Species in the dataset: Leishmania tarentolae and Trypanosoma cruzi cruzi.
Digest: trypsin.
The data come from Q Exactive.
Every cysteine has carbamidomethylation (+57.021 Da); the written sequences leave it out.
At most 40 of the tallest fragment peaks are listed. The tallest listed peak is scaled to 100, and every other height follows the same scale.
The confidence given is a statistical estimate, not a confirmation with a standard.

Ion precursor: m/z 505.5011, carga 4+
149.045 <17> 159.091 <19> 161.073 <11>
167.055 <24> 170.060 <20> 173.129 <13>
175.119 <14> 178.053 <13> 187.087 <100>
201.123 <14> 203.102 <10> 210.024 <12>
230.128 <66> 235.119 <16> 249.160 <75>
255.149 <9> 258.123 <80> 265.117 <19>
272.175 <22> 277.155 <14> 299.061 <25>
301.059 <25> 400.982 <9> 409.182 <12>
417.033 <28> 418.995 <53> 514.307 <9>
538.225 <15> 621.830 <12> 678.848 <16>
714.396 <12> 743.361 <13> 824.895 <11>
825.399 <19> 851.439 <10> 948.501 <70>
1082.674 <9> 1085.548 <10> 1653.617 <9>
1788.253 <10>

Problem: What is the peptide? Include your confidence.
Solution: AWLYEDGVHPHAEKNPR, probability 99%

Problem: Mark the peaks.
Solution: imm(W) = 159.09; y1 = 175.12; a2 = 230.13; y2-17 = 255.15; b2 = 258.12; y2 = 272.18; int. DGVH = 409.18; y4 = 514.31; y12^2+ = 678.85; y6 = 714.40; y13^2+ = 743.36; y14^2+ = 824.90; y14^2+ 13C = 825.40; y7 = 851.44; y8 = 948.50; y9 = 1085.55

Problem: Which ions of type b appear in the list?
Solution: b2.

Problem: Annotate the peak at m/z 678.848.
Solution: m/z 678.848 is identified as y12^2+, representing the last 12 residues (DGVHPHAEKNPR), charge 2+.